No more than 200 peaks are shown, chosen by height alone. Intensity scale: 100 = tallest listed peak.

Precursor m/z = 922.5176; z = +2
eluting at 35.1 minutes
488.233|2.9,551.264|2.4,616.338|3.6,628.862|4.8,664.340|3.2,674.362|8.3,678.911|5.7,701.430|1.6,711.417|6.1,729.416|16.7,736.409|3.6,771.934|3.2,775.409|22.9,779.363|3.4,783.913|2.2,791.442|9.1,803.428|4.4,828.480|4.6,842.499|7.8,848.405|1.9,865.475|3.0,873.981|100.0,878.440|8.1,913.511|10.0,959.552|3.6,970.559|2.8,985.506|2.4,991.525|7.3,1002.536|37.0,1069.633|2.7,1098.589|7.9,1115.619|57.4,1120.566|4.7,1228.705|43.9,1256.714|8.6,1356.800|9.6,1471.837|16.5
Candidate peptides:
#1 STLADKLLQVTGTVQNR | 99%
PTMs: none | Formula: C78H138N24O27 | Calculated monoisotopic mass: 1843.0163 Da | Intensity explained: 61% | Protein match: Translation factor GUF1 homolog, chloroplastic (At5g08650, Q9FNM5) | Protein positions: 100-116 | Measured neutral mass: 1843.021 Da
Interpreted peaks:
488.233,b5
616.338,b6
674.362,y6
678.911,y12^2
729.416,b7
736.409,y13^2
771.934,y14^2
775.409,y7
828.480,y15^2
842.499,b8
913.511,prec-H2O^2
970.559,b9
985.506,y9-NH3
1002.536,y9
1069.633,b10
1098.589,y10-NH3
1115.619,y10
1228.705,y11
1356.800,y12
1471.837,y13

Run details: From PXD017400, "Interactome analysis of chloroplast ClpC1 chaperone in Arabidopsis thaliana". The origin of the sample is Arabidopsis thaliana. Conditions of this sample: material: rosette leaf, StrepTactin affinity eluate. Protease used: trypsin. Instrument | Q Exactive.